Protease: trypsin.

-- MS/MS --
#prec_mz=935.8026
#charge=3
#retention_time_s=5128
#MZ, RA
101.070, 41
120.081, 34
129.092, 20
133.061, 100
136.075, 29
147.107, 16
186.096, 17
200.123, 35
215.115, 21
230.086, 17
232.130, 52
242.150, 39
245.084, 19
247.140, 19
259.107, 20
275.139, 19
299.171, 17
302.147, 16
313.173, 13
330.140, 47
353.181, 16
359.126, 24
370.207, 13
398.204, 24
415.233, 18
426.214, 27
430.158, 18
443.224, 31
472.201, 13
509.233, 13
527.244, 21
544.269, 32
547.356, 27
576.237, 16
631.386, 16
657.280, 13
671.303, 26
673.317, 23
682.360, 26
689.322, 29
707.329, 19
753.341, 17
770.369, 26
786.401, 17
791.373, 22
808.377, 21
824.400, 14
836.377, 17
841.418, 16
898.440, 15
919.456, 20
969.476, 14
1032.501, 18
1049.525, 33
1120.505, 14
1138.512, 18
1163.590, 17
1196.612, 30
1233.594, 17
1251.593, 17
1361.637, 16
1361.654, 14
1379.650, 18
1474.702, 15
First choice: GSNALTYTSDQLQLLAQVANDELQVN
Assignment confidence: 0.90
Mods: none; Chemical formula: C119H193N33O45; Calculated monoisotopic mass: 2804.3828 Da; Mass error: +1.1 ppm; Share of listed intensity explained: 45%; Order not fixed by the main ion series: G1-N3, S9-Q11, L14-Q24
Identified fragments: 101.070 Imm-Q | 133.061 y1 | 136.075 Imm-Y | 232.130 y2 | 259.107 b3 | 299.171 internal NAL | 302.147 a4 | 330.140 b4 | 370.207 internal QLQ | 415.233 a5 | 430.158 internal ANDE | 443.224 b5 | 472.201 internal NDEL | 527.244 b6-NH3 | 544.269 b6 | 689.322 b7-H2O | 707.329 b7 | 808.377 b8 | 1120.505 b11-H2O | 1138.512 b11 | 1233.594 b12-H2O | 1251.593 b12 | 1361.637 b13-H2O | 1379.650 b13 | 1474.702 b14-H2O